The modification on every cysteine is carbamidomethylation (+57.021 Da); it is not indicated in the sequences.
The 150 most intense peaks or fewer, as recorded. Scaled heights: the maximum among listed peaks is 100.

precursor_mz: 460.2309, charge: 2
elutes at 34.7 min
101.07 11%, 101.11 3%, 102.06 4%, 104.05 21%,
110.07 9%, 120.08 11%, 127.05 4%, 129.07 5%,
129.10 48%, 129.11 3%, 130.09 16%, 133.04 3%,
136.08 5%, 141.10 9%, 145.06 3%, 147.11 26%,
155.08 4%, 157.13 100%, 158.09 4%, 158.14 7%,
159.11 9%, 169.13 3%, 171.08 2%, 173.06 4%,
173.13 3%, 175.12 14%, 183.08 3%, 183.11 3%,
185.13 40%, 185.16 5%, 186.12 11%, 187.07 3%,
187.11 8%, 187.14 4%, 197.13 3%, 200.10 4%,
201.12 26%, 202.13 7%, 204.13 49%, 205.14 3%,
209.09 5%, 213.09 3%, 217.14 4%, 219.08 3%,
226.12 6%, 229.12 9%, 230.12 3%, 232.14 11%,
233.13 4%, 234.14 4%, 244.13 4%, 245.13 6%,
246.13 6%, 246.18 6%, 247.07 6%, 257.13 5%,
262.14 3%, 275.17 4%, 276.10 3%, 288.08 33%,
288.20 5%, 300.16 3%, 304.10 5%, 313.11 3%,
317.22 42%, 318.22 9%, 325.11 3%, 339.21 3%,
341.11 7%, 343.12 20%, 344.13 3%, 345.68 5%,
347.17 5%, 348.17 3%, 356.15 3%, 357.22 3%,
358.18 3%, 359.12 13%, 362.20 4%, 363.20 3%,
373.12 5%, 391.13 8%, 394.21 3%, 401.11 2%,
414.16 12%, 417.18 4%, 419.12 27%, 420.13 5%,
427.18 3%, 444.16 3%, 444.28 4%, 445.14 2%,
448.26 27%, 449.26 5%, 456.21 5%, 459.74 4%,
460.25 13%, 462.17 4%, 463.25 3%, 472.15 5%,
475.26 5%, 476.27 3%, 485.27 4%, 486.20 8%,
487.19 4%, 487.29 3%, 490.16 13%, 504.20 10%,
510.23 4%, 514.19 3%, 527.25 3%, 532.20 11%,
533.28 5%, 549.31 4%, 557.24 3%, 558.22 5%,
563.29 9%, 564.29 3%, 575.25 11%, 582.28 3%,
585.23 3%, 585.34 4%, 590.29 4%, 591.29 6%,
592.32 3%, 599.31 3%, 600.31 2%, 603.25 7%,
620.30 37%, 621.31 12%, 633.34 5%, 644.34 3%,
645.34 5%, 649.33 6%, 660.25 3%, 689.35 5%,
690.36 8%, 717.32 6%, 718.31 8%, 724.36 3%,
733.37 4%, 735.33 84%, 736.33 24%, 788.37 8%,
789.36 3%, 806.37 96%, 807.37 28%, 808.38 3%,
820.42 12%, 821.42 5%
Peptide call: IAN[+0.9840]GDMLGK (high, 99%)
Calculated monoisotopic mass: 918.4481 Da; Bond coverage: 8 of 8; From protein: Malate dehydrogenase (mdh, Q1LKG0); Organism: Cupriavidus metallidurans; Measured neutral mass: 918.447 Da
Annotated peaks: 101.11 = immonium K, 104.05 = immonium M, 129.10 = y1-H2O, 130.09 = y1-NH3, 145.06 = int N[+0.9840]G-CO, 147.11 = y1, 157.13 = a2, 158.14 = a2 13C, 173.06 = int N[+0.9840]G, 185.13 = b2, 186.12 = y2-H2O, 187.07 = int AN[+0.9840], 187.11 = y2-NH3, 204.13 = y2, 205.14 = y2 13C, 217.14 = int ML-CO, 219.08 = int DM-CO, 245.13 = int ML, 247.07 = int DM, 288.08 = int N[+0.9840]GD, 300.16 = b3, 304.10 = int GDM, 317.22 = y3, 318.22 = y3 13C, 359.12 = int AN[+0.9840]GD, 417.18 = int GDML, 419.12 = int N[+0.9840]GDM, 420.13 = int N[+0.9840]GDM 13C, 448.26 = y4, 449.26 = y4 13C, 563.29 = y5, 564.29 = y5 13C, 575.25 = a6, 585.23 = b6-H2O, 603.25 = b6, 620.30 = y6, 621.31 = y6 13C, 717.32 = y7-H2O, 718.31 = y7-NH3, 735.33 = y7, 736.33 = y7 13C, 788.37 = y8-H2O, 806.37 = y8, 807.37 = y8 13C, 808.38 = y8 13C2

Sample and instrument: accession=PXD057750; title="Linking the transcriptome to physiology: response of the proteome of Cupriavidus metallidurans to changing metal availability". The sample is from Cupriavidus metallidurans CH34. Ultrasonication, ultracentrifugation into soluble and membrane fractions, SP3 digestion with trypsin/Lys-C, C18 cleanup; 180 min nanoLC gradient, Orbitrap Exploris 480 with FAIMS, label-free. Recorded for this sample: medium: Tris-buffered mineral salt medium with sodium gluconate. Peptides were generated by digestion with trypsin. These are HCD spectra acquired on Orbitrap Exploris 480.